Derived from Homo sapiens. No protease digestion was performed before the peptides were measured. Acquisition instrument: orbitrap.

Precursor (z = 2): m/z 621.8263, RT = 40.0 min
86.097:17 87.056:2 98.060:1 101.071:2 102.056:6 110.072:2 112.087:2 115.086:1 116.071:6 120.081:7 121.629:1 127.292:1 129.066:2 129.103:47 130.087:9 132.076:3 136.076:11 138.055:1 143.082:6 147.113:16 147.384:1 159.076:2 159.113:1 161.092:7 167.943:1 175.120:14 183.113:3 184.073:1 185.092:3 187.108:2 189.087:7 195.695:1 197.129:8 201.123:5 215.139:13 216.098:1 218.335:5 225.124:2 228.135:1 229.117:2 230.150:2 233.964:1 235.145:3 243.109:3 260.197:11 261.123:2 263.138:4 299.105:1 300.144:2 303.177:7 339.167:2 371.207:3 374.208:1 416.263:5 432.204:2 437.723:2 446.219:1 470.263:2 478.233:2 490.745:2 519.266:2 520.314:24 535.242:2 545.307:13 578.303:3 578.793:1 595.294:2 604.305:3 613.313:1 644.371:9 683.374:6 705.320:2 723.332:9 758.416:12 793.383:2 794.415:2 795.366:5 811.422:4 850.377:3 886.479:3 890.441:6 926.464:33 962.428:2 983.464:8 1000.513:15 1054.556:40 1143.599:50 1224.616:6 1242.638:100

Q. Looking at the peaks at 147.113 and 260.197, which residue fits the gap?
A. Here the gap is 113.084, a match for leucine or isoleucine (L/I) with its residue mass of 113.084.

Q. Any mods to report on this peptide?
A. No reportable modification.

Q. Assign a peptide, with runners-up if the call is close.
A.
1) STKDQYPYLK (90%)

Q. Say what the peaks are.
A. [(86.097, "imm L/I"), (101.071, "imm Q"), (129.103, "y1-18"), (130.087, "y1-17"), (136.076, "imm Y"), (147.113, "y1"), (161.092, "a2"), (189.087, "b2"), (260.197, "y2"), (374.208, "int PYL"), (432.204, "b4"), (519.266, "y8-17^2"), (520.314, "y4"), (578.303, "y9^2"), (613.313, "precursor-17^2"), (683.374, "y5"), (705.320, "b6-18"), (723.332, "b6"), (794.415, "y6-17"), (926.464, "y7"), (1054.556, "y8"), (1242.638, "precursor")]

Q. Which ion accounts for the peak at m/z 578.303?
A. The annotation at m/z 578.303 is y9^2, which stands for the last 9 residues (TKDQYPYLK), charge 2+.

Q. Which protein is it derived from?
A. Perilipin-2 (PLIN2, Q99541), residues 35 to 44.

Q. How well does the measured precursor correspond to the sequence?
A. m/z (calc) = 621.8219; error = +7.1 ppm.